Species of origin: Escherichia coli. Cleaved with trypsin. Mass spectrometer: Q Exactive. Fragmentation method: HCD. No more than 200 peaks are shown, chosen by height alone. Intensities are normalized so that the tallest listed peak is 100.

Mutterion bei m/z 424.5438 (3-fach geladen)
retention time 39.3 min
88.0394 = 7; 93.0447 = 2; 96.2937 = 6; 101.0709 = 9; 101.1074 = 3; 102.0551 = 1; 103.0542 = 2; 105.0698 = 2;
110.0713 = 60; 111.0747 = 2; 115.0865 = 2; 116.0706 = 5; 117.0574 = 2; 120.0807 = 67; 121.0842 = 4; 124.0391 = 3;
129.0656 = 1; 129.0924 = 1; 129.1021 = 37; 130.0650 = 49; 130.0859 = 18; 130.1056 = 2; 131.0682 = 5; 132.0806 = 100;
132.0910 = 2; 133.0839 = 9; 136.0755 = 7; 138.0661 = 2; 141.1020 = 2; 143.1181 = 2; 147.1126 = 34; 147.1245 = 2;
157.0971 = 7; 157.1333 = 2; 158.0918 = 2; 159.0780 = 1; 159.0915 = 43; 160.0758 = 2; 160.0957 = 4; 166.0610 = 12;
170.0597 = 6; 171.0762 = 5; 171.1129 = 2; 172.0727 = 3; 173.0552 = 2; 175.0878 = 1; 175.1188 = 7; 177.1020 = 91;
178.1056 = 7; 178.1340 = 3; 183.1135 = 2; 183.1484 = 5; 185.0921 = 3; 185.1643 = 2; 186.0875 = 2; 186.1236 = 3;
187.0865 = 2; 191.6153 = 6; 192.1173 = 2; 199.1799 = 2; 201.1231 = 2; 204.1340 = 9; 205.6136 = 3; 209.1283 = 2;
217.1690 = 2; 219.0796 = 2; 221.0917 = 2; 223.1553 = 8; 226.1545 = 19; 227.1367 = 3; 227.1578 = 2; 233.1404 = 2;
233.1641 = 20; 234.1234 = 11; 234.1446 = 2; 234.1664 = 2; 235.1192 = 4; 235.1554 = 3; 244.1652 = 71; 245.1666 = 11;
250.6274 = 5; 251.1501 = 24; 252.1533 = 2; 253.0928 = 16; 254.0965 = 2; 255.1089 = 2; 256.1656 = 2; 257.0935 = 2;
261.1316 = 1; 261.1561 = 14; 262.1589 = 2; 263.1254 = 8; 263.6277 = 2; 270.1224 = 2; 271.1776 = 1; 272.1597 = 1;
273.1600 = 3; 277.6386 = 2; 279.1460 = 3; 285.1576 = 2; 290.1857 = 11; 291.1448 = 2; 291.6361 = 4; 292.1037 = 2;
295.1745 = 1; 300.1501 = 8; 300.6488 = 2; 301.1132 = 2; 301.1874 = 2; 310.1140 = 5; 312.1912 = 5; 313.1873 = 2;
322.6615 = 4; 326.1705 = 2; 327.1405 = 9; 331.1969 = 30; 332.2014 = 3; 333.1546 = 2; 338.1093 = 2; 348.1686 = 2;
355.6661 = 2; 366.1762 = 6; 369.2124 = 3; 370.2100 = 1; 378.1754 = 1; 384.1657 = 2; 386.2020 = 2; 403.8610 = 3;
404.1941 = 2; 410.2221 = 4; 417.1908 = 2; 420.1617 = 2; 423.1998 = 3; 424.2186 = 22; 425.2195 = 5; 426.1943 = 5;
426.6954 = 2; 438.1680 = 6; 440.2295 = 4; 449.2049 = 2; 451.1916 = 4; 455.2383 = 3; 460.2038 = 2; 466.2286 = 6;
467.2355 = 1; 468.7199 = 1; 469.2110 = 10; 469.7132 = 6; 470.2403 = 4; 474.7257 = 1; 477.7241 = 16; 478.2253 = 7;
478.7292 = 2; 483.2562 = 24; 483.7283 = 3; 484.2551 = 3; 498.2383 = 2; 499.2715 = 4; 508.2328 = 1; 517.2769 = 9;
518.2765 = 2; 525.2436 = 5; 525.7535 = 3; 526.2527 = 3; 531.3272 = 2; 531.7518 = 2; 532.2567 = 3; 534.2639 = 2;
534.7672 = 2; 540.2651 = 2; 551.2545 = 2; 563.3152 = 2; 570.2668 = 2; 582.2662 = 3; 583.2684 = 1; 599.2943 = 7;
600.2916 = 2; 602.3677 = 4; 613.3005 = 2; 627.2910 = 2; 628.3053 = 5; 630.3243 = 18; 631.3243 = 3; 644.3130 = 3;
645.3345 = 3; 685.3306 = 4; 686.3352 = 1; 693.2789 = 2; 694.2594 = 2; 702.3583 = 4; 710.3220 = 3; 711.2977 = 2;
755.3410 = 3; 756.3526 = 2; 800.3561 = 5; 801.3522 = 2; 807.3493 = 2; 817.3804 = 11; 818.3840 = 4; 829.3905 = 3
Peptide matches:
* [+57.0215]-FLHDGQWSPK, 0.85
PTMs: carbamidomethylation on the N-terminus
Molecular formula: C59H82N16O16
Theoretical neutral mass: 1270.6095 Da
Precursor mass error: +0.1 ppm
Explained intensity: 54%
Backbone bonds with an ion: 9 of 9
Protein match: Threonine synthase (thrC, P00934)
Position in protein: 282-291
Order taken from the database: none
Marked peaks: 88.0394 [imm(D)]; 101.0709 [imm(Q)]; 101.1074 [imm(K)]; 110.0713 [imm(H)]; 111.0747 [imm(H) isotope]; 120.0807 [imm(F)]; 121.0842 [imm(F) isotope]; 129.1021 [y(1)-H2O]; 130.0859 [y(1)-NH3]; 130.1056 [y(1)-H2O isotope]; 147.1126 [y(1)]; 157.0971 [y(3)-H2O++]; 158.0918 [GQ-CO internal]; 159.0915 [imm(W)]; 160.0957 [imm(W) isotope]; 173.0552 [DG internal]; 177.1020 [a(1)]; 178.1056 [a(1) isotope]; 185.0921 [SP internal]; 186.0875 [GQ internal]; 223.1553 [LH-CO internal]; 226.1545 [y(2)-H2O]; 227.1367 [y(2)-NH3]; 227.1578 [y(2)-H2O isotope]; 244.1652 [y(2)]; 245.1666 [y(2) isotope]; 250.6274 [y(4)-NH3++]; 251.1501 [LH internal]; 252.1533 [LH internal isotope]; 253.0928 [HD internal]; 254.0965 [HD internal isotope]; 290.1857 [a(2)]; 301.1132 [DGQ internal]; 310.1140 [HDG internal]; 313.1873 [y(3)-H2O]; 331.1969 [y(3)]; 332.2014 [y(3) isotope]; 366.1762 [LHD internal]; 378.1754 [b(6)++]; 423.1998 [LHDG internal]; 455.2383 [b(3)]; 468.7199 [y(8)-H2O++]; 469.2110 [y(8)-NH3++]; 469.7132 [y(8)-NH3++ isotope]; 477.7241 [y(8)++]; 478.2253 [y(8)++ isotope]; 478.7292 [y(8)++ 2nd isotope]; 517.2769 [y(4)]; 518.2765 [y(4) isotope]; 525.7535 [y(9)-NH3++]; 526.2527 [y(9)-NH3++ isotope]; 534.2639 [y(9)++]; 534.7672 [y(9)++ isotope]; 570.2668 [b(4)]; 599.2943 [a(5)]; 627.2910 [b(5)]; 628.3053 [y(5)-NH3]; 645.3345 [y(5)]; 685.3306 [y(6)-NH3]; 686.3352 [y(6)-NH3 isotope]; 702.3583 [y(6)]; 755.3410 [b(6)]; 800.3561 [y(7)-NH3]; 801.3522 [y(7)-NH3 isotope]; 817.3804 [y(7)]; 818.3840 [y(7) isotope]